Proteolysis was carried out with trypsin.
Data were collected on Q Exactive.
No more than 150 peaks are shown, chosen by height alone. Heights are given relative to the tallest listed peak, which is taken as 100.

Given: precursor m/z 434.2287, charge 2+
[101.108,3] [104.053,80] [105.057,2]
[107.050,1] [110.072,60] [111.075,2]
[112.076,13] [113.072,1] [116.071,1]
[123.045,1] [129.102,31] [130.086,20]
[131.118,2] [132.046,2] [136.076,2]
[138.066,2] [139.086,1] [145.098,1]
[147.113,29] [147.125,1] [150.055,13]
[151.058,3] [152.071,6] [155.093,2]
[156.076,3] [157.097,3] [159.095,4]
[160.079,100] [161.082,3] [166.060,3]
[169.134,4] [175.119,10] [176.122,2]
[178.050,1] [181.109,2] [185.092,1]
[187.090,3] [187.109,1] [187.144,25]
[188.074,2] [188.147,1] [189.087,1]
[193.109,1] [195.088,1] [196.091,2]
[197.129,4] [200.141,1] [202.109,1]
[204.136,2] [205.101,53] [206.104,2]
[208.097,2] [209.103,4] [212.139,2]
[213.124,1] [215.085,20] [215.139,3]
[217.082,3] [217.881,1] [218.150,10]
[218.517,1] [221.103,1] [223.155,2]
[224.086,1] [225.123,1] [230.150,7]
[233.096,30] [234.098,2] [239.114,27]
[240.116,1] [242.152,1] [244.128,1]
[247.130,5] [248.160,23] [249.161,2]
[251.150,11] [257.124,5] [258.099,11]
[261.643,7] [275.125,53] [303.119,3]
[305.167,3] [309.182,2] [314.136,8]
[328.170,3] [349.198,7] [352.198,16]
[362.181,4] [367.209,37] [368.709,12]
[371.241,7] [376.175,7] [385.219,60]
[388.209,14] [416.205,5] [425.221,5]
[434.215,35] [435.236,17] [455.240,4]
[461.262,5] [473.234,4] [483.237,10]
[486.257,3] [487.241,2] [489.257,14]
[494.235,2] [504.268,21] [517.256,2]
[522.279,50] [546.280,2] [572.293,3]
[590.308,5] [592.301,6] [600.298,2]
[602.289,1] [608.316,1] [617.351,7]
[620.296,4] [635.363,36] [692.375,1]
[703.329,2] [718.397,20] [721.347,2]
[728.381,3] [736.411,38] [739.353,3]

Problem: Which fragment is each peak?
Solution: 147.113 y1, 248.160 y2, 385.219 y3, 522.279 y4, 261.643 y4(2+), 635.363 y5, 736.411 y6, 368.709 y6(2+), 233.096 b2, 483.237 b4, 620.296 b5, 721.347 b6, 129.102 y1-H2O, 130.086 y1-NH3, 230.150 y2-H2O, 367.209 y3-H2O, 504.268 y4-H2O, 617.351 y5-H2O, 309.182 y5-H2O(2+), 718.397 y6-H2O, 215.085 b2-H2O, 328.170 b3-H2O, 602.289 b5-H2O, 703.329 b6-H2O, 205.101 a2, 592.301 a5, 425.221 precursor-H2O(2+), 187.144 internal-TI-CO, 197.129 internal-TI-H2O, 215.139 internal-TI, 221.103 internal-HT-H2O, 223.155 internal-IH-CO, 239.114 internal-HT, 247.130 internal-HH-CO, 251.150 internal-IH, 275.125 internal-HH, 352.198 internal-TIH, 376.175 internal-HHT, 388.209 internal-IHH, 489.257 internal-TIHH, 101.108 K immonium, 104.053 M immonium, 110.072 H immonium, 105.057 M immonium+i, 111.075 H immonium+i, 188.147 internal-TI-CO+i, 206.104 a2+i, 234.098 b2+i, 240.116 internal-HT+i, 249.161 y2+i

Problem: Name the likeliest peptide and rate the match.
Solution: MTIHHTK (secure)